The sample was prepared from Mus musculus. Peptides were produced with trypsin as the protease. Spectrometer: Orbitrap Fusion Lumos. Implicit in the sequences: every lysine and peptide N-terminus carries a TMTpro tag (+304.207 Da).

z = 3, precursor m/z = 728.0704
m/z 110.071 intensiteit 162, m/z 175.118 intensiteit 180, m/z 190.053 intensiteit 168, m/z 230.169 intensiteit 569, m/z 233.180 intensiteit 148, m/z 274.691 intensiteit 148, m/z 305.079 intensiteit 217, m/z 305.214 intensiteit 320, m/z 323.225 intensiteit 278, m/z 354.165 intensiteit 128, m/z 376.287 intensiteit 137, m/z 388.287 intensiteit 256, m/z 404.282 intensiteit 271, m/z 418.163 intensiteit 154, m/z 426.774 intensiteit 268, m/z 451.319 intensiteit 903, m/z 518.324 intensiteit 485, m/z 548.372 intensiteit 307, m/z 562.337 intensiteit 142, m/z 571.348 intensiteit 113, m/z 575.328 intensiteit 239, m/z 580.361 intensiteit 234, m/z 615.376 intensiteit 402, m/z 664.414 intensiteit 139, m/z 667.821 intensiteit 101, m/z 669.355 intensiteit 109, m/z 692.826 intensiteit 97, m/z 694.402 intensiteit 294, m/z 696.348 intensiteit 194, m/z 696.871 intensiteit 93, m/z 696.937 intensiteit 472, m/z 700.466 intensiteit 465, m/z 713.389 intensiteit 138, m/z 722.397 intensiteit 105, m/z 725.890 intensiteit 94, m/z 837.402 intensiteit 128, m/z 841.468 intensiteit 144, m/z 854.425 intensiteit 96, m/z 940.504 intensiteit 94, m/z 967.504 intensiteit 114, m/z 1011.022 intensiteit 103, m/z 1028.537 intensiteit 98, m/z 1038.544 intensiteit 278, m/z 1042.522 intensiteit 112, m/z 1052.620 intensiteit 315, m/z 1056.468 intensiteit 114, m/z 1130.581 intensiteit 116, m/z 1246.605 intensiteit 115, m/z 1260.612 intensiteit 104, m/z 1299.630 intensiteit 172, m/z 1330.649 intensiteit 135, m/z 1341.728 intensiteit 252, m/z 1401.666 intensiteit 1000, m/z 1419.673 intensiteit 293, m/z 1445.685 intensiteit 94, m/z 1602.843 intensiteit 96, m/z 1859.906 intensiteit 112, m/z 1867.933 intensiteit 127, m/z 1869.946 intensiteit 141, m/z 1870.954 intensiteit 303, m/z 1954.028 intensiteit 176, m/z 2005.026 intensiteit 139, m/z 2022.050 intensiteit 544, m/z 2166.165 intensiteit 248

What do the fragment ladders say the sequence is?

From precursor m/z 728.0704 and charge 3+, the neutral mass comes to 2181.189 Da.

y ladder (C-terminus first), start = water + proton (19.018):
y1 451.319: +432.301 = K(+304.21)
y2 580.361: +129.042 = E
y3 694.402: +114.041 = N
y4 841.468: +147.066 = F
y ion 1130.581: +289.113 = a gap, not read here
y ion 1330.649: +200.068 = a gap (could be A + E, or C + P, in either order)
y ion 1445.685: +115.036 = D
Intact peptide (MH+) less the final y ion: 736.51 = K(+304.21) with the terminal +304.21

From a start of one proton (1.007), the b ions read from the N-terminal end:
b ion 1052.620: +1051.613 = a gap, not read here
b ion 1341.728: +289.108 = a gap (could be C + W, in either order)
b ion 1602.843: +261.115 = a gap (could be F + N, in either order)
The last b ion falls 561.34 short of MH+ minus water, which corresponds to a gap (could be E + K(+304.21), in either order)

Result: KD<200.068><289.108>FNEK, incomplete where a mass is shown.

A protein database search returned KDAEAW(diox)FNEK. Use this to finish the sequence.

- AE: calculated 200.080, observed 200.068
- AW(diox): calculated 289.106, observed 289.108
The whole peptide comes to 2181.189 Da, against 2181.189 measured.

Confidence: fairly high, 90%
Fragment ions:
305.21  tag ion
426.77  b2++
451.32  y1
562.34  b5++
580.36  y2
694.40  y3
722.40  precursor-NH3+++
841.47  y4
1042.52  y5-NH3
1052.62  b4
1130.58  y6
1330.65  y8
1341.73  b6
1445.69  y9
1602.84  b8